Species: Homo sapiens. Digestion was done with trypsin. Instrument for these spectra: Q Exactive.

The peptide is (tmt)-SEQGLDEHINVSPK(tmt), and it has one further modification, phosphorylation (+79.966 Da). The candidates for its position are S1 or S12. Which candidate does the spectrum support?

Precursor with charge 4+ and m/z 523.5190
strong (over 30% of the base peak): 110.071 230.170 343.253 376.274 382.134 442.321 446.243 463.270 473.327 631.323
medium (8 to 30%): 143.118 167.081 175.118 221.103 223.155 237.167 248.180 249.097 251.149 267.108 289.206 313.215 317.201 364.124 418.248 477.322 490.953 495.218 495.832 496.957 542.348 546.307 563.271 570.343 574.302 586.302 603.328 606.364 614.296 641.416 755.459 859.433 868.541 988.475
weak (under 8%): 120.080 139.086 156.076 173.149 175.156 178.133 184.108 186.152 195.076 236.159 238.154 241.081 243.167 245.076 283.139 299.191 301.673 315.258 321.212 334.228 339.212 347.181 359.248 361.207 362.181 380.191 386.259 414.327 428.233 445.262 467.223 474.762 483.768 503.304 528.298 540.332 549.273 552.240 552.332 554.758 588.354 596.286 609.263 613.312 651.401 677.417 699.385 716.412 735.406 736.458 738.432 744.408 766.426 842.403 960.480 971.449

The evidence from b2 at 446.243, b3 at 574.302 and b4 at 631.323 fits S12 and not S1. It is on S12, making the peptide (tmt)-SEQGLDEHINVS(ph)PK(tmt).

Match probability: 99%
Assignments: immonium H 110.07 | HI-CO internal 223.16 | intact tag 230.17 | y2++ 237.17 | DE internal 245.08 | EH-H2O internal 249.10 | HI internal 251.15 | EH internal 267.11 | a1 289.21 | b1 317.20 | y4-H3PO4++ 321.21 | y1-NH3 359.25 | VS(ph)P internal 364.12 | y1 376.27 | y11++++ 380.19 | DEH internal 382.13 | a2 418.25 | b2-H2O 428.23 | b2 446.24 | y2 473.33 | y6-H2O++ 474.76 | y6++ 483.77 | LDEH internal 495.22 | y7-H3PO4++ 503.30 | y3-H3PO4 542.35 | a3 546.31 | y12+++ 549.27 | b8-NH3++ 554.76 | b8++ 563.27 | b3 574.30 | a4 603.33 | b4-H2O 613.31 | b4-NH3 614.30 | b4 631.32 | y4-H3PO4 641.42 | a5 716.41 | b5 744.41 | y5-H3PO4 755.46 | b6-NH3 842.40 | b6 859.43 | y6-H3PO4 868.54 | a7 960.48 | b7-NH3 971.45 | b7 988.48